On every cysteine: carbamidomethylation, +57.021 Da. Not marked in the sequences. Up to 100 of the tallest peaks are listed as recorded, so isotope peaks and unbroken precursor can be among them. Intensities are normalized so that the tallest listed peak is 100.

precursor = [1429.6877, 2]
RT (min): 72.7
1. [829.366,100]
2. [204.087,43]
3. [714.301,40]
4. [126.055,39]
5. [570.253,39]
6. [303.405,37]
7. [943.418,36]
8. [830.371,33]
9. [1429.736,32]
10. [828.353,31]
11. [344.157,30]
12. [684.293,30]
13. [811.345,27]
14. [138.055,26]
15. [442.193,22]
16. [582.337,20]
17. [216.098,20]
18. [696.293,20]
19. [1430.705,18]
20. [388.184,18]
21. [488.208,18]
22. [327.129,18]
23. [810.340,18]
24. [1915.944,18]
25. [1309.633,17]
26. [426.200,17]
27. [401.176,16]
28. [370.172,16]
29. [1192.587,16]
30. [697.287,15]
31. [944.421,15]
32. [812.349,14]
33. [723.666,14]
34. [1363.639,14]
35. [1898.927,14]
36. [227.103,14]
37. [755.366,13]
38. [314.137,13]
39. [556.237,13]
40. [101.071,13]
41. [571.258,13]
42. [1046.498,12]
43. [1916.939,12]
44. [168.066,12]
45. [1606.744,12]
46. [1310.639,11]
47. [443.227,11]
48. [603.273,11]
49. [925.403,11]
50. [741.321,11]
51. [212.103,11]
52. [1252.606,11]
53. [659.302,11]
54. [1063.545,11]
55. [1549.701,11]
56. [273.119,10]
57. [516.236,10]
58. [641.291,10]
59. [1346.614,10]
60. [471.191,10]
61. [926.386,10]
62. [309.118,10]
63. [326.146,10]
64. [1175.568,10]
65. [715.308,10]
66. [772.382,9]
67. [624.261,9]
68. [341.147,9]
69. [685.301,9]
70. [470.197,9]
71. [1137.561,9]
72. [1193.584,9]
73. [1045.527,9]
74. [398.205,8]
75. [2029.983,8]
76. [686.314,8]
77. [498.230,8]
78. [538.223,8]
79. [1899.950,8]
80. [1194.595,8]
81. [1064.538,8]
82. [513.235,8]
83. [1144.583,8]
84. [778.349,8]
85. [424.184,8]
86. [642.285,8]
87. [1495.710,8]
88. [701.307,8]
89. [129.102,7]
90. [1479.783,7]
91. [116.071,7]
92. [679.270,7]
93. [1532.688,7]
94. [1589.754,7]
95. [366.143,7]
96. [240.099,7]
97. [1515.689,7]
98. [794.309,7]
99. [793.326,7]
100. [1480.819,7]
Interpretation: QSQVSELKYEGNWGPLVNPESQQGSP [firm]
Modified residues: none
Molecular formula: C124H188N34O44
Error: +3.1 ppm
Specificity: one end was not made by the enzyme
Assigned peaks: 829.37: y8 | 714.30: y7-H2O | 570.25: internal PESQQ | 943.42: y9 | 830.37: y8 isotope | 344.16: b3 | 811.35: y8-H2O | 442.19: internal PESQ | 216.10: b2 | 388.18: y4 | 327.13: b3-NH3 | 1915.94: b17 | 1309.63: y13 | 426.20: b4-NH3 | 401.18: internal SQQG | 370.17: y4-H2O | 1192.59: b10 | 944.42: y9 isotope | 812.35: y8-H2O isotope | 1363.64: b12 | 1898.93: b17-NH3 | 227.10: internal PE | 755.37: b7-NH3 | 314.14: internal PES | 101.07: a1 | 571.26: internal PESQQ isotope | 1046.50: b9-NH3 | 1916.94: b17 isotope | 1606.74: b14 | 1310.64: y13 isotope | 443.23: b4 | 603.27: y6 | 925.40: y9-H2O | 212.10: internal NP | 1252.61: y12 | 659.30: b6 | 1063.55: b9 | 1549.70: b13 | 273.12: internal QGS | 516.24: y5 | 641.29: b6-H2O | 1346.61: b12-NH3 | 926.39: y9-NH3 | 326.15: b3-H2O | 1175.57: b10-NH3 | 715.31: y7-H2O isotope | 772.38: b7 | 341.15: internal NPE | 1137.56: y11-H2O | 1193.58: b10 isotope | 1045.53: b9-H2O | 2029.98: b18 | 498.23: y5-H2O | 1194.60: b10 2nd isotope | 513.24: b5-NH3 | 642.29: b6-NH3 | 1495.71: y14 | 116.07: y1 | 1532.69: b13-NH3 | 1589.75: b14-NH3

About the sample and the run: Peptides were generated by digestion with trypsin. Peptide fragmentation: HCD.